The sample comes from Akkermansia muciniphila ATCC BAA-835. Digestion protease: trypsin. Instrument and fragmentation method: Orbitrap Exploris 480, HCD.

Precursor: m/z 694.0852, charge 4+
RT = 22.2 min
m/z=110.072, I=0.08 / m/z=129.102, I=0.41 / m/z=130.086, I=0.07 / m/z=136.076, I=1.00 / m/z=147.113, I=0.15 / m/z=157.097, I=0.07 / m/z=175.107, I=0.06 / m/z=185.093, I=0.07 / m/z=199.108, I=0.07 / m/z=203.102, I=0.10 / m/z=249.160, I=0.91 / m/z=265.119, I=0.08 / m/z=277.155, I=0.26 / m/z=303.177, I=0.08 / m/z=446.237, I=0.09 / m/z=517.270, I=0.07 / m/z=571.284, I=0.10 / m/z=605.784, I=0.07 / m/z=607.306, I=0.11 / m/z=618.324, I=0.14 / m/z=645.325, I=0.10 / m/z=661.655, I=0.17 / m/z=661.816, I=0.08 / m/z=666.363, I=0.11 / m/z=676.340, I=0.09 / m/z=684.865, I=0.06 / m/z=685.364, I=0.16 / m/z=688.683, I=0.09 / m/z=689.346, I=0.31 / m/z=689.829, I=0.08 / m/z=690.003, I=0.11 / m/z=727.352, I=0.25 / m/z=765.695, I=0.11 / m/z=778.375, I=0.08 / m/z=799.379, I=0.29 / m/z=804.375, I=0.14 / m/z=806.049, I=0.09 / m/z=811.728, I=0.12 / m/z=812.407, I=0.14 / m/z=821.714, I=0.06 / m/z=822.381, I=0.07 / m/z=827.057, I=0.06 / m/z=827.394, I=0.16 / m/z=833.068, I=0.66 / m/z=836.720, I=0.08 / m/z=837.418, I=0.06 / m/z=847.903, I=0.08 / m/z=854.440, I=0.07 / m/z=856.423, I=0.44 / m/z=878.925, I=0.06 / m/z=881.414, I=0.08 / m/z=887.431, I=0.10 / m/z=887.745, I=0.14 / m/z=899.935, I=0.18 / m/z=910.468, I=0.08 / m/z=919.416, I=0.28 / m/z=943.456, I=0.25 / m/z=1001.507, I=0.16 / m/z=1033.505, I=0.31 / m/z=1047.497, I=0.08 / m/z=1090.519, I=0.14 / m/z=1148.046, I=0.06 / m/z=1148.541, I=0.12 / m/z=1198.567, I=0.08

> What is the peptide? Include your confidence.
LYTTDNPNVLRM[Oxidation]EYKDDATAGNGAK (confidence 0.99)

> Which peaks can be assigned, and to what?
129.10 -> y1-H2O | 130.09 -> y1-NH3 | 136.08 -> imm Y | 147.11 -> y1 | 175.11 -> internal TT-CO | 185.09 -> internal TT-H2O | 203.10 -> internal TT | 249.16 -> a2 | 265.12 -> internal YT | 277.16 -> b2 | 446.24 -> y5 | 517.27 -> y6 | 605.78 -> y12 2+ | 618.32 -> y7 | 689.35 -> y8 | 689.83 -> precursor-NH3 4+ | 727.35 -> y20 3+ | 765.70 -> y21 3+ | 799.38 -> y22 3+ | 804.38 -> y9 | 833.07 -> y23 3+ | 887.43 -> y24 3+ | 919.42 -> b8 | 1001.51 -> y19-CH4SO 2+ | 1033.51 -> y19 2+ | 1047.50 -> y11 | 1090.52 -> y20 2+ | 1148.05 -> y21 2+ | 1148.54 -> y21 2+ isotope | 1198.57 -> y22 2+